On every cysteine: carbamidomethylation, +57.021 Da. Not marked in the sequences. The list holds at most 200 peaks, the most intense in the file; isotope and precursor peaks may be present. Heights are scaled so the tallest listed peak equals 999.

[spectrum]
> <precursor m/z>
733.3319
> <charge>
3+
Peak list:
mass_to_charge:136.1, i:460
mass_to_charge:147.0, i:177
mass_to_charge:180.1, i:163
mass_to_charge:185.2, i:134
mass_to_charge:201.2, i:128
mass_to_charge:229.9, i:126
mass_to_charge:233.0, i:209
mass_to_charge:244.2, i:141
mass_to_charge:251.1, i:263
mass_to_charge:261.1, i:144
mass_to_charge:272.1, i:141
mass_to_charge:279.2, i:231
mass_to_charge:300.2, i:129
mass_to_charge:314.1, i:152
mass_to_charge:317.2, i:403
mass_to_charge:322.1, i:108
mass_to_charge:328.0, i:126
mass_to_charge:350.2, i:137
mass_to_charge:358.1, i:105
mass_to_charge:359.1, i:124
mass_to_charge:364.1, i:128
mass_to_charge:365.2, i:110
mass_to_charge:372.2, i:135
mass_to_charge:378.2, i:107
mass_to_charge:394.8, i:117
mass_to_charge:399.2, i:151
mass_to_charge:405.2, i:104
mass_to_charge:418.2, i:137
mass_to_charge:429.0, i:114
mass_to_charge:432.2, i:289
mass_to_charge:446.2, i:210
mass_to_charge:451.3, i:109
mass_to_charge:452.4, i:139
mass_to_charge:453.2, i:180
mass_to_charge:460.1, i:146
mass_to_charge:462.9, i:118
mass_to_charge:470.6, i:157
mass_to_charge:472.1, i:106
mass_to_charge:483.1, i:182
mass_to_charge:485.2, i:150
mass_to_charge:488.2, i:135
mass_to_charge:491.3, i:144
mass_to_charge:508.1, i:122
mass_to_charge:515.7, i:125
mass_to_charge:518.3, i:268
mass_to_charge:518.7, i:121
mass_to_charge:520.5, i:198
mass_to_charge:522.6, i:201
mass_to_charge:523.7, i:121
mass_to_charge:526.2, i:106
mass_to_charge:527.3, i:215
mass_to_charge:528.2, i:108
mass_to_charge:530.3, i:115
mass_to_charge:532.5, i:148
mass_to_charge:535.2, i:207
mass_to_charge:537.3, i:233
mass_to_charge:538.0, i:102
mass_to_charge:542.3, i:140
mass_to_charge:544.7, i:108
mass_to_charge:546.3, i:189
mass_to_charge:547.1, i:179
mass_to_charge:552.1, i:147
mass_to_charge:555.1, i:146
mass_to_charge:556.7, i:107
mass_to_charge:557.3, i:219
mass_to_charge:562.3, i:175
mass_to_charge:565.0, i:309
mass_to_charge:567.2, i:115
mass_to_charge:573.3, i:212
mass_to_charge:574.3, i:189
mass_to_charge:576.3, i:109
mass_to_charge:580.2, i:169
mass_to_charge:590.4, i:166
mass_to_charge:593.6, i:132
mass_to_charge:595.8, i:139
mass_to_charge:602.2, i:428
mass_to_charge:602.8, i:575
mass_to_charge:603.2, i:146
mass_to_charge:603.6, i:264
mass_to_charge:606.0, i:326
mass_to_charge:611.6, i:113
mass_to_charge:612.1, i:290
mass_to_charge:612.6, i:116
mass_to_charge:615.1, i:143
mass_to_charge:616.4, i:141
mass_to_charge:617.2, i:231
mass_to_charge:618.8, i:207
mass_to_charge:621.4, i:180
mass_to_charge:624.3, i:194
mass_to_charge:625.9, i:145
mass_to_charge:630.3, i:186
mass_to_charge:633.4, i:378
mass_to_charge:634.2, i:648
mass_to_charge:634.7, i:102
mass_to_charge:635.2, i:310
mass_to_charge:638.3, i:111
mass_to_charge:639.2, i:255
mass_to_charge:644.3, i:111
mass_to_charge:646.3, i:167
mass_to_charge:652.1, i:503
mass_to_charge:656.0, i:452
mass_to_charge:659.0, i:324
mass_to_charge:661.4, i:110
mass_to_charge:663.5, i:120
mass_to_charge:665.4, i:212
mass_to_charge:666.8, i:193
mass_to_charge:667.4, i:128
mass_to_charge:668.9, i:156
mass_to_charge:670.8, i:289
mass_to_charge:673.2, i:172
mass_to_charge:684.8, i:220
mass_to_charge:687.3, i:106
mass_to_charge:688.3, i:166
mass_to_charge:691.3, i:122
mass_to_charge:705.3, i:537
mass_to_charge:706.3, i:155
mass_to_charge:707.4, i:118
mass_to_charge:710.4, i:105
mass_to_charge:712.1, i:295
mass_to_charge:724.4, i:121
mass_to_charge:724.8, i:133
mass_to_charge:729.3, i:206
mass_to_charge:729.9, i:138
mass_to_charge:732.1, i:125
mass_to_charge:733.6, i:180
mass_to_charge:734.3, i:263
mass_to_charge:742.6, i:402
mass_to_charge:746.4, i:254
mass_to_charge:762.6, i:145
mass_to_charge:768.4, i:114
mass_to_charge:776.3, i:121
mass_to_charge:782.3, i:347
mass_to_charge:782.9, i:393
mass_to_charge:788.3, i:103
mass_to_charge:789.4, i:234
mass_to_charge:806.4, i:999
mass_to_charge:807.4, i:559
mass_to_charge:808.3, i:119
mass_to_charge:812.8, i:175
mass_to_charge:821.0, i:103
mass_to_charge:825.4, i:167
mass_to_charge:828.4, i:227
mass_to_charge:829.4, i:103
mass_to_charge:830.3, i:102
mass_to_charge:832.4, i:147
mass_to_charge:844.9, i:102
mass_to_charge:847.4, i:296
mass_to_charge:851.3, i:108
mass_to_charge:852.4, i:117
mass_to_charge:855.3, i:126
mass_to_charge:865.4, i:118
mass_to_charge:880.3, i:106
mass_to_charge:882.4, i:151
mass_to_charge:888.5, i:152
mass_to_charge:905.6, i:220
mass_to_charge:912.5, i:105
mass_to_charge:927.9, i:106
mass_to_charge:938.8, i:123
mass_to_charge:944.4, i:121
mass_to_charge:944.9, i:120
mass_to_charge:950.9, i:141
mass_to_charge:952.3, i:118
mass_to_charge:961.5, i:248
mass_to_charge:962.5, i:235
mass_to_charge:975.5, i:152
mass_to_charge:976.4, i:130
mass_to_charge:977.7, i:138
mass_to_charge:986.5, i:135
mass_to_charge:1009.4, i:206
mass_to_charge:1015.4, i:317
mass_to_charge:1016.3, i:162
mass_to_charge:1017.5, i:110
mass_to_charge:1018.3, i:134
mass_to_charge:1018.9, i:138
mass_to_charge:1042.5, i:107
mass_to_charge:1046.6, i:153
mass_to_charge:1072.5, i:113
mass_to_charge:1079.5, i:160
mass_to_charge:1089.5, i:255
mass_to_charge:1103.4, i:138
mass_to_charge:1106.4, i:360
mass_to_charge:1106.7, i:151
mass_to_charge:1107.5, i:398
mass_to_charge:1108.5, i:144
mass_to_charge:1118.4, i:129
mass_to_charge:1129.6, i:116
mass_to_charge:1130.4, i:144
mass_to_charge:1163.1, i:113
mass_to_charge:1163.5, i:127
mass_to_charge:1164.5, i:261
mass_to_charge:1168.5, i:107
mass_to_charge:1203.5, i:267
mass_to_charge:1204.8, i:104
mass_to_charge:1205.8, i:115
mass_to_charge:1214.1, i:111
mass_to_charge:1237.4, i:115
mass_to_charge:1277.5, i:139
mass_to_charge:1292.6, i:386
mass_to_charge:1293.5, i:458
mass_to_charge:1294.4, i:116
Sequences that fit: no reliable match
Observed mass: 2196.974 Da

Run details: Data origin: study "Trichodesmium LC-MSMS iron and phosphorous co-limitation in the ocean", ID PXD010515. Organism of origin: Trichodesmium erythraeum IMS101. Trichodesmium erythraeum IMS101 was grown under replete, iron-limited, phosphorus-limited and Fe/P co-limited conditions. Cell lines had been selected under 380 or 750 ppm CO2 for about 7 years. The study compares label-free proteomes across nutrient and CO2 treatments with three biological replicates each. Recorded for this sample: strain: IMS101. Protease for the digest: trypsin. The instrument used was Orbitrap Fusion. Expect fragment mass errors of up to 0.5 m/z.